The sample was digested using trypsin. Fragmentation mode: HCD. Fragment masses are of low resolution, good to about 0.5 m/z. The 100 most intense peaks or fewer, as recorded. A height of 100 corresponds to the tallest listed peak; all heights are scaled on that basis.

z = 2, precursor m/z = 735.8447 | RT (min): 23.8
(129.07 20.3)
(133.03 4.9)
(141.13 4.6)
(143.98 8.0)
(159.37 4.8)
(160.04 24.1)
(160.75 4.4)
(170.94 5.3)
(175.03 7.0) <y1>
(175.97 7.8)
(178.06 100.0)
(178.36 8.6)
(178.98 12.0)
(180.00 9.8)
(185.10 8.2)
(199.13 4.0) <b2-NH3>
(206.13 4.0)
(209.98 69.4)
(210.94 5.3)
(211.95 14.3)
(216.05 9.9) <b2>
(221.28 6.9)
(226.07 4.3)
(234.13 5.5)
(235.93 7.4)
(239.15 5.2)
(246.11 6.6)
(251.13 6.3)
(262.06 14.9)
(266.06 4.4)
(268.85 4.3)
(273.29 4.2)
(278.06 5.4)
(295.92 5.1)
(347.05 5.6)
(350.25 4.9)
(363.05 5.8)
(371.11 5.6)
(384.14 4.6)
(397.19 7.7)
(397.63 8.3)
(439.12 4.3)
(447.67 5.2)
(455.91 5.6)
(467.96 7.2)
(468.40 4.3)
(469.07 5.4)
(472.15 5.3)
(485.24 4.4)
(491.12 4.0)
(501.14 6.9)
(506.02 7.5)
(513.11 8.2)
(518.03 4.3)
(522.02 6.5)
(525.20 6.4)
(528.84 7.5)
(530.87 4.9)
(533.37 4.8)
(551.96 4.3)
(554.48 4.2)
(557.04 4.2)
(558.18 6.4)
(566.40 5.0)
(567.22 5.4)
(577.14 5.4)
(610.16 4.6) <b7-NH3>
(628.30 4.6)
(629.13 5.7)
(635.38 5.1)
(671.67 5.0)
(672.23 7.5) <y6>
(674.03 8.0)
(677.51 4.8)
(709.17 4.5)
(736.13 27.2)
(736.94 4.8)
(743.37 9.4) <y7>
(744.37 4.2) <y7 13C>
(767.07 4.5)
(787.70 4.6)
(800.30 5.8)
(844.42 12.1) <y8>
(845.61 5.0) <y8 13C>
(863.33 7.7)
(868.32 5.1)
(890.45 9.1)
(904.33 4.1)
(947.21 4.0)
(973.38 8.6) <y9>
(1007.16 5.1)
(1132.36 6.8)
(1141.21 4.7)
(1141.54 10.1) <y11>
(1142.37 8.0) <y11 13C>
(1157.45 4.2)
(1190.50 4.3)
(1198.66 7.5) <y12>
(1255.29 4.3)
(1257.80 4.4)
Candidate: SQGGPAETAAAPEER, probability 0.90
Modified residues: none
Elemental formula: C59H95N19O25
Precursor mass error: +0.1 ppm
Intensity explained: 12%
Bond coverage: 8 of 14
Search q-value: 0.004
Precursor neutral mass: 1469.675 Da
Residues whose order the peaks leave open: S1-Q2, P5-A6, A10-E14